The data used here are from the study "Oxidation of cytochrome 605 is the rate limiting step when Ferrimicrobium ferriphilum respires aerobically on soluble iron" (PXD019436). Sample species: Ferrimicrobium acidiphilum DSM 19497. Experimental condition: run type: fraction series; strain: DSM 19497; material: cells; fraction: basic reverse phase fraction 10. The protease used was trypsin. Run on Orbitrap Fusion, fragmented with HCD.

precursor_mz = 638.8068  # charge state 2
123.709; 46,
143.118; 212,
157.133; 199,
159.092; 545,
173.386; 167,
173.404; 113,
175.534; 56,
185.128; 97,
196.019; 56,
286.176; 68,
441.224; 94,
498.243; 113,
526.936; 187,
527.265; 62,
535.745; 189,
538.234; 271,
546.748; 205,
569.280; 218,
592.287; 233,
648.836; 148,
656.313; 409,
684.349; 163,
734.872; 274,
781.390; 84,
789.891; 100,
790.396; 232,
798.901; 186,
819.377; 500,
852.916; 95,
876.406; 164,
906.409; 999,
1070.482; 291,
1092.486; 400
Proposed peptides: {"ALWSYSAGHER": "almost certain, 99%"}
Formula: C57H81N17O17
Backbone bonds with an ion: 7 of 10
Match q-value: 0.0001
Protein match: N-acetylglucosaminyl-diphospho-decaprenol L-rhamnosyltransferase (wbbL3, A0A0D8FVD5)
Position in protein: 747-757
Species: Ferrimicrobium acidiphilum
Observed mass: 1275.599 Da
Order not fixed by the main ion series: A1-L2, H9-R11
Ions assigned: 441.224: y3 +HER, 498.243: y4 +G, 569.280: y5 +A, 656.313: y6 +S, 819.377: y7 +Y, 906.409: y8 +S, 1092.486: y9 +W, 546.748: y9^2, 185.128: b2 +AL, 538.234: y9-NH3^2, 157.133: a2, 159.092: W immonium